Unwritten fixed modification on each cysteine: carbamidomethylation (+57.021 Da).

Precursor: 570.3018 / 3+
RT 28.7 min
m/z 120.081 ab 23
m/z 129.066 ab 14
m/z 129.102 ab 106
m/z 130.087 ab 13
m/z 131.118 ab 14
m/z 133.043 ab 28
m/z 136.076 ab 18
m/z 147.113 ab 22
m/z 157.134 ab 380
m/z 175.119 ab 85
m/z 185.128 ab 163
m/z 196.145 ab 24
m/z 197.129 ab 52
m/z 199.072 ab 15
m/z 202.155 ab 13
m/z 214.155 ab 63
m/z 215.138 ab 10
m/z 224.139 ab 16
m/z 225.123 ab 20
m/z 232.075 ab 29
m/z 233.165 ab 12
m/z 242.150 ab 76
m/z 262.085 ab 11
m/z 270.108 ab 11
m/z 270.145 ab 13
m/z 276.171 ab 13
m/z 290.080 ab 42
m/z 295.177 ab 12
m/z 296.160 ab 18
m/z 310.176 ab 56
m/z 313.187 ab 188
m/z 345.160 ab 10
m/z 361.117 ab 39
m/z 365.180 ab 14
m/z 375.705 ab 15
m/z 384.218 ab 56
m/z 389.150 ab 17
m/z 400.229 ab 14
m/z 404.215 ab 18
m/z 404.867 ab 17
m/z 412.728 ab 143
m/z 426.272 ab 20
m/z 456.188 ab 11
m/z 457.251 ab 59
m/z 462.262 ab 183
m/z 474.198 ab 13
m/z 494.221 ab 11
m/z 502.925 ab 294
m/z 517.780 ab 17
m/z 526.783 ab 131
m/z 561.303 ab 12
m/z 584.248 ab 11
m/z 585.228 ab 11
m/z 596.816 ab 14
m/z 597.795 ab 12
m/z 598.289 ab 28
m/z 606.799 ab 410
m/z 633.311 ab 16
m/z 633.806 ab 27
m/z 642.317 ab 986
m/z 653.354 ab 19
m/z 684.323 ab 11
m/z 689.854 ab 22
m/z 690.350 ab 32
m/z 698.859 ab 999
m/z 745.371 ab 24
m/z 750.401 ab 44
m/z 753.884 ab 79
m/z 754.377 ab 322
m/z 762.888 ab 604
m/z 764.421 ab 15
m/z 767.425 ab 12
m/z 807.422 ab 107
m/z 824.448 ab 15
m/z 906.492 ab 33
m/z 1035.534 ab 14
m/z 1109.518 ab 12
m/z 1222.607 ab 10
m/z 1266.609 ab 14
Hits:
* ALQLACEVGPGRGPQR (0.99)
Theoretical neutral mass: 1707.8839 Da
Mass error: -0.2 ppm
Share of listed intensity explained: 86%
Bonds covered: 11 of 15
Residues the ladder does not order: A1-L2, P10-R12, P14-Q15
Peaks accounted for: 133.043 imm C(cam); 157.134 a2; 175.119 y1; 185.128 b2; 214.155 LQ-CO internal; 232.075 AC internal; 242.150 LQ internal; 262.085 CE-CO internal; 290.080 CE internal; 295.177 b3-H2O; 296.160 b3-NH3; 313.187 b3; 345.160 LAC internal; 361.117 ACE internal; 375.705 y7-NH3++; 384.218 y7++; 389.150 CEV internal; 400.229 y3; 404.215 y8-NH3++; 412.728 y8++; 426.272 b4; 457.251 y4; 462.262 y9++; 474.198 LACE internal; 517.780 y10-H2O++; 526.783 y10++; 597.795 y11-H2O++; 598.289 y11-NH3++; 606.799 y11++; 633.311 y12-H2O++; 633.806 y12-NH3++; 642.317 y12++; 689.854 y13-H2O++; 690.350 y13-NH3++; 698.859 y13++; 750.401 y7-NH3; 753.884 y14-H2O++; 754.377 y14-NH3++; 762.888 y14++; 767.425 y7; 807.422 y8-NH3; 824.448 y8; 906.492 y9-NH3; 1035.534 y10-NH3; 1266.609 y12-NH3

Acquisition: Conditions of this sample: run type: standard. Fragmented by HCD. No biological sample was used; the peptides were synthesised.